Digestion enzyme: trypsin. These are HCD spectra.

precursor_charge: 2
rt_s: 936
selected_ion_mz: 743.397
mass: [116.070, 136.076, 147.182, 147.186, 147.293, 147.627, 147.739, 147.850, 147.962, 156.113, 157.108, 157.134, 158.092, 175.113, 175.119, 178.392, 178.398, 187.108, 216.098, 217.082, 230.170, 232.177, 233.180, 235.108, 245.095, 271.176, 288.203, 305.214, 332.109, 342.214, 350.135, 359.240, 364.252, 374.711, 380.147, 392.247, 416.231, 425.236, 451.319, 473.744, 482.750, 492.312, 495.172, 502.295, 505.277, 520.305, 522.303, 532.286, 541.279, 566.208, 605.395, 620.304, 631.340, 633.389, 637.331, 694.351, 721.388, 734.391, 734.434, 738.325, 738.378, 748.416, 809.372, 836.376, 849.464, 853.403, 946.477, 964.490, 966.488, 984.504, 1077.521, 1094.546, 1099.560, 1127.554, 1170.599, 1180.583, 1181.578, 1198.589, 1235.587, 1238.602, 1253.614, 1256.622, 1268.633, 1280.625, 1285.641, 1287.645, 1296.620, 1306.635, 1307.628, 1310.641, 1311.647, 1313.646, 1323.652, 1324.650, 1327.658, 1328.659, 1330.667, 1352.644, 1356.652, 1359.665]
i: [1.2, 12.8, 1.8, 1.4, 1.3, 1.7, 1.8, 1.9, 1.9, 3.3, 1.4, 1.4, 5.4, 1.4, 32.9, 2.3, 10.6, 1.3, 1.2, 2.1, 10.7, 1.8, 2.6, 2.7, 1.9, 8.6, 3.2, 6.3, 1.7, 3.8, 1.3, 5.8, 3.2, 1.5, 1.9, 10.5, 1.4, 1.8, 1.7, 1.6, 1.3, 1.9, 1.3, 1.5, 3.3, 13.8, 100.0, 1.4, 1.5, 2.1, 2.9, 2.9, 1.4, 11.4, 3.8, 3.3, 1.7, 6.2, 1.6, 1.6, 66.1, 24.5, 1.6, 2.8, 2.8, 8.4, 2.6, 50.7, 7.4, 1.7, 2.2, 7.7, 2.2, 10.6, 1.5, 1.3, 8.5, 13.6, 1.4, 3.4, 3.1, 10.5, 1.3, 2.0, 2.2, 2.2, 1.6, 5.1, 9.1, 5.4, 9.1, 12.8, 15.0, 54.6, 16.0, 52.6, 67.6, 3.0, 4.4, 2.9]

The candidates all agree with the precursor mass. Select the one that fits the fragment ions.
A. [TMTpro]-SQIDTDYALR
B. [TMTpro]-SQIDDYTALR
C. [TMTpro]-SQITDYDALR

The peptide is [TMTpro]-SQIDTDYALR (A). b and y ions matched to peaks: 17 for A, 13 for B and 14 for C.

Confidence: firm, 99%
Peak labels:
imm Y 136.076
y1-H2O 157.108
y1-NH3 158.092
y1 175.119
internal DT 217.082
internal YA 235.108
y2-NH3 271.176
y2 288.203
whole tag 305.214
internal DTD 332.109
y3-NH3 342.214
internal DYA 350.135
y3 359.240
a1 364.252
internal TDY 380.147
b1 392.247
a2 492.312
internal DTDY 495.172
b2-H2O 502.295
y4-NH3 505.277
b2 520.305
y4 522.303
a3 605.395
y5-NH3 620.304
b3 633.389
y5 637.331
prec-H2O++ 734.391
y6 738.378
b4 748.416
y7-NH3 836.376
b5 849.464
y7 853.403
b6-H2O 946.477
b6 964.490
y8 966.488
y9-NH3 1077.521
y9 1094.546
a7 1099.560
b7 1127.554
a8 1170.599
b8-H2O 1180.583
b8 1198.589